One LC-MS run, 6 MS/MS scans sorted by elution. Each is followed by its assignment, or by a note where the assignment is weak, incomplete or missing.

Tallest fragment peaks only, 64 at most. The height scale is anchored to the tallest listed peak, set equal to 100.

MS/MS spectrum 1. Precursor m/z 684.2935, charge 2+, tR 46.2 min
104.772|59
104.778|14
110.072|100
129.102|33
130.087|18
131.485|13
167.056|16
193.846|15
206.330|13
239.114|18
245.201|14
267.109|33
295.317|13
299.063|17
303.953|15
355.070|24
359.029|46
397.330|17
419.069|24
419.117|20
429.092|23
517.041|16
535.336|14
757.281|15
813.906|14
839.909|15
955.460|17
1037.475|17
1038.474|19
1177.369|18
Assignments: {"b2 +HE": 267.11, "y1-H2O": 129.10, "y1-NH3": 130.09, "y9-CH4SO": 1037.48, "b6-H2O": 757.28, "a2": 239.11, "immonium H": 110.07, "y9-CH4SO 13C": 1038.47}
Candidates:
- HEYEESIGEM[Oxidation]K 0.60
Precursor neutral mass: 1366.572 Da

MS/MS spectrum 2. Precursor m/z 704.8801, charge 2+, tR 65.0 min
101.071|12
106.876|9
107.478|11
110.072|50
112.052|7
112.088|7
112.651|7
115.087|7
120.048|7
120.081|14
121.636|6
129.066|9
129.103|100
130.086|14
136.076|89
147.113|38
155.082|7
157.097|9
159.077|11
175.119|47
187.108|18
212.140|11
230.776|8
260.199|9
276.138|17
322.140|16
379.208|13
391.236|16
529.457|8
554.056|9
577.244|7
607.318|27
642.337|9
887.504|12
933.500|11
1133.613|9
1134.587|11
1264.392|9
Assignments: {"y1 +K": 147.11, "y3 +PF": 391.24, "y8": 933.50, "y10 +TV": 1133.61, "b2 +M[Oxidation]K": 276.14, "y1-H2O": 129.10, "y1-NH3": 130.09, "b2-CH4SO": 212.14, "a1": 120.05, "immonium F": 120.08}
Candidates:
- M[Oxidation]KTVGDKLEPFK 0.90
PTMs: oxidation on M1 | Theoretical neutral mass: 1407.7432 Da | Intensity explained: 35% | Precursor neutral mass: 1407.746 Da | Order not fixed by the main ion series: M1-K2, T3-V4, G5-E9, P10-F11

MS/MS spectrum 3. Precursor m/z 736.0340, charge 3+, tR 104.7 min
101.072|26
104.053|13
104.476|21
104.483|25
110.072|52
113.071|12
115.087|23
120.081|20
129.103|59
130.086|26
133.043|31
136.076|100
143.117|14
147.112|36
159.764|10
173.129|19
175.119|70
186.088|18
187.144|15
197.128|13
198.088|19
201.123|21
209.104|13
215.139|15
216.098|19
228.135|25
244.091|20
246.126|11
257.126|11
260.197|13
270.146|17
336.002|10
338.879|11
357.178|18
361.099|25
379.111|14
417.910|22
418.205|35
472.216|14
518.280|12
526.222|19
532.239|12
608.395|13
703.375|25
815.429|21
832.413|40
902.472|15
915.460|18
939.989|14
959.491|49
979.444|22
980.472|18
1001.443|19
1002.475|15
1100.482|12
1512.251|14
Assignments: {"y1 +K": 147.11, "y2 +I": 260.20, "y8": 815.43, "y9 +S": 902.47, "y10 +G": 959.49, "y16++": 832.41, "b5": 472.22, "y1-H2O": 129.10, "y1-NH3": 130.09, "b6-NH3": 526.22, "a2": 115.09, "immonium Q": 101.07, "immonium Y": 136.08}
Candidates:
- AATNNAVNYQSIGSGGGQQQIK 0.90
PTMs: none | Theoretical neutral mass: 2205.0774 Da | Intensity explained: 35% | Precursor neutral mass: 2205.080 Da | Order not fixed by the main ion series: A1-N5, V7-I12, G15-Q20

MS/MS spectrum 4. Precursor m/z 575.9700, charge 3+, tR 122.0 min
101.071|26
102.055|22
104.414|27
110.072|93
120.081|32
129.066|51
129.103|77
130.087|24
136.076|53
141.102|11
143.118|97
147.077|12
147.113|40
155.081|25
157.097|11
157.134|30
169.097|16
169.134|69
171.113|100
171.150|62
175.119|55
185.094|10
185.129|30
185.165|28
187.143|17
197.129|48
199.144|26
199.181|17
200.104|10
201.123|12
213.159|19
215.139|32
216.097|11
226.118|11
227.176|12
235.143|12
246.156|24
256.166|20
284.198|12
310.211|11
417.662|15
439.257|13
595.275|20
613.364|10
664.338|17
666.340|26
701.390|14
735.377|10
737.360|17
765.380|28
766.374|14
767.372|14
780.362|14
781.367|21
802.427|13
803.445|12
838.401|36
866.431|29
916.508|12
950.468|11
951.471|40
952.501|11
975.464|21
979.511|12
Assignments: {"y1 +R": 175.12, "y2 +A": 246.16, "y7": 737.36, "y8 +T": 838.40, "y9 +H": 975.46, "b2 +AG": 129.07, "b3 +A": 200.10, "a2": 101.07, "int(GAP)": 226.12, "int(PVI)": 310.21, "int(PVIE)": 439.26, "immonium E": 102.06, "immonium H": 110.07, "immonium Y": 136.08}
Candidates:
- AGAPVIELHTGAYAEAR 0.90
PTMs: none | Theoretical neutral mass: 1724.8846 Da | Intensity explained: 26% | Precursor neutral mass: 1724.888 Da | Order not fixed by the main ion series: A1-G2, P4-L8, G11-E15

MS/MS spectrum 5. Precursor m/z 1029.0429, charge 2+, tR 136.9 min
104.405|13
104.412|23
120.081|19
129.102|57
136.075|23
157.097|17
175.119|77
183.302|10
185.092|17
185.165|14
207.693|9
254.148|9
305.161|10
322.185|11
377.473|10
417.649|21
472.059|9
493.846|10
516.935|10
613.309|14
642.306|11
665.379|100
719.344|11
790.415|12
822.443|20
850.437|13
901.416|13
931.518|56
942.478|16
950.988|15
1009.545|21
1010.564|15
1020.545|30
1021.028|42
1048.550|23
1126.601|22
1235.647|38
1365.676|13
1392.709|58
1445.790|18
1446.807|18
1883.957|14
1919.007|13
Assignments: {"y1 +R": 175.12, "y2 +F": 322.19, "y5 +MVI": 665.38, "y8 +KTD": 1009.55, "y10 +PE": 1235.65, "y16++": 950.99, "b2 +GV": 157.10, "b3 +P": 254.15, "b8": 822.44, "b10 +PE": 1048.55, "b13 +KTD": 1392.71, "y2-NH3": 305.16, "y14-NH3++": 850.44, "y16-NH3": 1883.96, "y16-NH3++": 942.48, "a2": 129.10, "a10": 1020.55, "int(PS)": 185.09, "immonium F": 120.08}
Candidates:
- GVPSPVREPEKTDMVIFR 0.90
PTMs: none | Theoretical neutral mass: 2056.0775 Da | Intensity explained: 58% | Precursor neutral mass: 2056.071 Da | Order not fixed by the main ion series: G1-V2, S4-E8, P9-E10, K11-D13, M14-I16

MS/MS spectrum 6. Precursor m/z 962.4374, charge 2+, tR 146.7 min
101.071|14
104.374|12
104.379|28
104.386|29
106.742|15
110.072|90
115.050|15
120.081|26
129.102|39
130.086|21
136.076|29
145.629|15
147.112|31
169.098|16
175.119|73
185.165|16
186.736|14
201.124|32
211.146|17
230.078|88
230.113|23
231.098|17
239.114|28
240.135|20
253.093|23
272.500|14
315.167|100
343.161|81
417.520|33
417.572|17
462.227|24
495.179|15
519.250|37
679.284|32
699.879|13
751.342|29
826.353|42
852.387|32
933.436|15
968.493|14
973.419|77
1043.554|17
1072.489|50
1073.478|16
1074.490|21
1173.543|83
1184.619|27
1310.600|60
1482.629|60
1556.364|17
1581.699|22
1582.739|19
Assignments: {"y1 +R": 175.12, "y4 +TGE": 462.23, "y5 +G": 519.25, "y6 +C[Carbamidomethyl]": 679.28, "y7 +F": 826.35, "y8 +F": 973.42, "y9 +V": 1072.49, "y10 +T": 1173.54, "y11 +H": 1310.60, "y13 +GD": 1482.63, "y14 +V": 1581.70, "b2 +GG": 115.05, "b3 +D": 230.08, "b4 +I": 343.16, "b8": 751.34, "b9 +T": 852.39, "b10-H2O": 933.44, "a4": 315.17, "int(TV)": 201.12, "int(HT)": 239.11, "int(DH)": 253.09, "immonium H": 110.07, "immonium F": 120.08}
Candidates:
- GGDIVGDHTVFFC[Carbamidomethyl]GTGER 0.99
PTMs: carbamidomethylation on C13 | Theoretical neutral mass: 1922.8581 Da | Intensity explained: 66% | Precursor neutral mass: 1922.860 Da | Order not fixed by the main ion series: G6-D7, T15-E17

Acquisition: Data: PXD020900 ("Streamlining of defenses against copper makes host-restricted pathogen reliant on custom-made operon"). Derived from Bordetella bronchiseptica. Sample details: material: cells; medium: Stainer-Scholte medium. The enzyme used for digestion was trypsin. Instrument for these spectra: Q Exactive.